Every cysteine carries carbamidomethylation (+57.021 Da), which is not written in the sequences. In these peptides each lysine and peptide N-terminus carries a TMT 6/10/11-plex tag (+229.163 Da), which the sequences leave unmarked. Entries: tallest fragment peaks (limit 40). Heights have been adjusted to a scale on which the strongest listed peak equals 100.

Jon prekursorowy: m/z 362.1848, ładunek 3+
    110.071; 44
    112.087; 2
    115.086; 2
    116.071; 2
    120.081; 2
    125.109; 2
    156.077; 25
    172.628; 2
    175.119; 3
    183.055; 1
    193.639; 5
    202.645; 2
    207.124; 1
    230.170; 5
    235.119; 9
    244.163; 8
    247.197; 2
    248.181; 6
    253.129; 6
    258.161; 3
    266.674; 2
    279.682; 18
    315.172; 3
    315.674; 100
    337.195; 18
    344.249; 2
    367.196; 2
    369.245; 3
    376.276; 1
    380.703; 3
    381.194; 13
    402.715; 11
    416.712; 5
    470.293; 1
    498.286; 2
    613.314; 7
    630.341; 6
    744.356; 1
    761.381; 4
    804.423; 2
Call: REDMAPH, probability 0.99
PTMs: only the fixed ones
Formula: C42[13C]4H74N13[15N]O14S
Calculated monoisotopic mass: 1083.5334 Da
Precursor error: -0.8 ppm
Explained intensity: 71%
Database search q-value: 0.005
Protein: Unconventional myosin-XVIIIa (MYO18A, Q92614)
Specificity: one end was not made by the enzyme
Ions assigned:
ion	m/z
y1	156.077
y2	253.129
b1++	193.639
b2++	258.161
b3	630.341
b3++	315.674
b4	761.381
b4++	381.194
b5++	416.712
y2-H2O	235.119
b2-NH3	498.286
b3-NH3	613.314
b4-NH3	744.356
imm(H)	110.071
imm(R-NH3)	112.087
cleaved tag	230.170

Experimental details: The sample comes from Homo sapiens. The sample: strain: MIA PaCa-2; material: cells. The protease used was trypsin. Run on Q Exactive.